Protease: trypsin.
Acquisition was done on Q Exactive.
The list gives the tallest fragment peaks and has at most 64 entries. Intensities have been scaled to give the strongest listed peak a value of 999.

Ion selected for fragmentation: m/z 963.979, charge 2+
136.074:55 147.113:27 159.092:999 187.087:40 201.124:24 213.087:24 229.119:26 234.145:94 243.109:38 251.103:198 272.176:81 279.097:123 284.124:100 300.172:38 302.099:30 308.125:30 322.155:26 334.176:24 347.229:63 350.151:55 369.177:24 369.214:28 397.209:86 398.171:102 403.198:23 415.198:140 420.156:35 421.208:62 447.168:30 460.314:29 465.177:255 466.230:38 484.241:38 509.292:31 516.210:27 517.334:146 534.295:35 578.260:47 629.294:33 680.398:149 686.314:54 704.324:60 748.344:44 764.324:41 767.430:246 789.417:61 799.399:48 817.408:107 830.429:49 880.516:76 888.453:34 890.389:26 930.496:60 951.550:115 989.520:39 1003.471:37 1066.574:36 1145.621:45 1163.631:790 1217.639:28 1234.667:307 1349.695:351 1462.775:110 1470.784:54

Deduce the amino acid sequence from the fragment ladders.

The neutral mass calculated from the precursor m/z 963.979 and charge 2+ is 1925.943 Da.

Beginning at water plus a proton (19.018), read the y ions from the C-terminus:
y1 147.113: +128.095 = K
y2 234.145: +87.032 = S
y3 347.229: +113.084 = L/I
y4 460.314: +113.085 = L/I
y5 517.334: +57.020 = G
y6 680.398: +163.064 = Y
y7 767.430: +87.032 = S
y8 880.516: +113.086 = L/I
y9 951.550: +71.034 = A
y10 1066.574: +115.024 = D
y11 1163.631: +97.057 = P
y12 1234.667: +71.036 = A
y13 1349.695: +115.028 = D
y14 1462.775: +113.080 = L/I
Last y -> MH+ (whole peptide): 464.18 = residues left unassigned

b ladder, starting at 1.007 for a proton, read from the N-terminus:
b2 279.097: +278.090 = a gap (could be D + Y, or F + M, or M + M(+15.99), in either order)
b3 465.177: +186.080 = W
b4 578.260: +113.083 = L/I
b? 764.324: +186.064 = a gap (could be W, or A + D, or E + G, in either order)

The steps fix {278.090}WLDAPDALSYGLLSK, where a mass stands for residues that they leave open. I and L are not distinguished.

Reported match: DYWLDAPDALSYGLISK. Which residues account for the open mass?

- DY: calculated 278.090, observed 278.090
Calculated mass 1925.941 Da; observed 1925.943 Da.

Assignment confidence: almost certain
Assigned peaks:
147.113 → y1 +K
234.145 → y2 +S
347.229 → y3 +I
460.314 → y4 +L
517.334 → y5 +G
680.398 → y6 +Y
767.430 → y7 +S
880.516 → y8 +L
951.550 → y9 +A
1066.574 → y10 +D
1163.631 → y11 +P
1234.667 → y12 +A
1349.695 → y13 +D
1462.775 → y14 +L
279.097 → b2 +DY
465.177 → b3 +W
578.260 → b4 +L
764.324 → b6 +DA
1145.621 → y11-H2O
1217.639 → y12-NH3
447.168 → b3-H2O
251.103 → a2
201.124 → LS internal
213.087 → PD internal
229.119 → LD internal
272.176 → WL-CO internal
284.124 → DAP internal
300.172 → WL internal
308.125 → SYG internal
322.155 → YW-CO internal
334.176 → YGL internal
350.151 → YW internal
397.209 → LDAP internal
415.198 → WLD internal
421.208 → LSYG internal
484.241 → PDALS internal
136.074 → imm. Y
159.092 → imm. W